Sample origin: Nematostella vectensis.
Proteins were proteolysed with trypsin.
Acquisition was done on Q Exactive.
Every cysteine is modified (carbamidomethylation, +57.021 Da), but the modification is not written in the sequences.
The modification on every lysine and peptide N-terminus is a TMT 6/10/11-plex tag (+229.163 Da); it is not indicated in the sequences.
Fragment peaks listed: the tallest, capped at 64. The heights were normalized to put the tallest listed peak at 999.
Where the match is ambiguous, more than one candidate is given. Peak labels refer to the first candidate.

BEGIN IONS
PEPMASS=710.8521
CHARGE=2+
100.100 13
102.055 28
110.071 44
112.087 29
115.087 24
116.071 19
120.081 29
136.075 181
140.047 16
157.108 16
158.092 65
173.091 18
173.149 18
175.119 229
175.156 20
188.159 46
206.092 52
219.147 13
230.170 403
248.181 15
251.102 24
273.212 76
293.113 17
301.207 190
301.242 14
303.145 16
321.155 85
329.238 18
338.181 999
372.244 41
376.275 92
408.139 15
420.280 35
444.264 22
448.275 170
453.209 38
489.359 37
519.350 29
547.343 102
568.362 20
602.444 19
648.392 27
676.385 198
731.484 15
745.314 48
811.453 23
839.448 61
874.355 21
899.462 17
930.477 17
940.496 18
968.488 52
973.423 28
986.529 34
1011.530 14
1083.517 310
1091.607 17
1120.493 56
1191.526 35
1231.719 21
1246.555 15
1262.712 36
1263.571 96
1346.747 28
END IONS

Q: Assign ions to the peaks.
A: Imm-E at 102.06; Imm-R-NH3 at 112.09; Imm-F at 120.08; Imm-Y at 136.08; y1-H2O at 157.11; y1-NH3 at 158.09; y1 at 175.12; whole tag at 230.17; a1 at 273.21; internal EY at 293.11; b1 at 301.21; y2-NH3 at 321.16; y2 at 338.18; internal YED at 408.14; a2 at 420.28; b2 at 448.28; y3 at 453.21; a3 at 519.35; b3 at 547.34; a4 at 648.39; b4 at 676.39; y5 at 745.31; a5 at 811.45; b5 at 839.45; y6 at 874.36; a6 at 940.50; b6 at 968.49; y7 at 973.42; b7 at 1083.52; y8 at 1120.49

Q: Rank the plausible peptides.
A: AFVEYEDYR (confidence 99%)

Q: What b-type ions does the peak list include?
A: b1, b2, b3, b4, b5, b6 and b7.

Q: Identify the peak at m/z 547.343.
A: At m/z 547.343 the ion is b3, which denotes the first 3 residues (AFV), charge 1+.

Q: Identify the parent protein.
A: RRM domain-containing protein (NEMVEDRAFT_v1g141804, A7T1I7), residues 42 to 50.